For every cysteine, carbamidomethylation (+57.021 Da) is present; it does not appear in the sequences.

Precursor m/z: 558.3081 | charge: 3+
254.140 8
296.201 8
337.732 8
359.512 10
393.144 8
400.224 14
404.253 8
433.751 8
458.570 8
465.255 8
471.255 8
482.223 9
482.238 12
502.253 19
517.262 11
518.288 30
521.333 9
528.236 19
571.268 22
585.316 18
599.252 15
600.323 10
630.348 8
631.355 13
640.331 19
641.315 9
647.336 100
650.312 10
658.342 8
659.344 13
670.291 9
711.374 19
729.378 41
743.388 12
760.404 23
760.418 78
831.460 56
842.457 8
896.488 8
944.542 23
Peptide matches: {"INTTDIALAIENASVK": "high"}
Modifications: none | Chemical formula: C72H125N19O26 | Calculated mass: 1671.9043 Da | Precursor error: -1.1 ppm | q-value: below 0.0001 | Organism: Brucella abortus | Measured neutral mass: 1671.902 Da | Order taken from the database: I1-I6, A13-K16
Ion assignments: 404.253 [y4], 518.288 [y5], 528.236 [b5-17], 630.348 [a6], 640.331 [b6-18], 641.315 [b6-17], 647.336 [y6], 658.342 [b6], 711.374 [b7-18], 729.378 [b7], 743.388 [y7-17], 760.418 [y7], 831.460 [y8], 842.457 [b8], 896.488 [b9-17], 944.542 [y9]

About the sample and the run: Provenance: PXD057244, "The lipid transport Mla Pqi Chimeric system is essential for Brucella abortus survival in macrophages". The sample analysed here came from Brucella abortus. Conditions of this sample: material: cell lysate; extract: Strep-tag affinity pull-down of MpcA (MagStrep XT beads). The peptides come from proteins digested with trypsin. For these measurements the instrument was timsTOF Pro.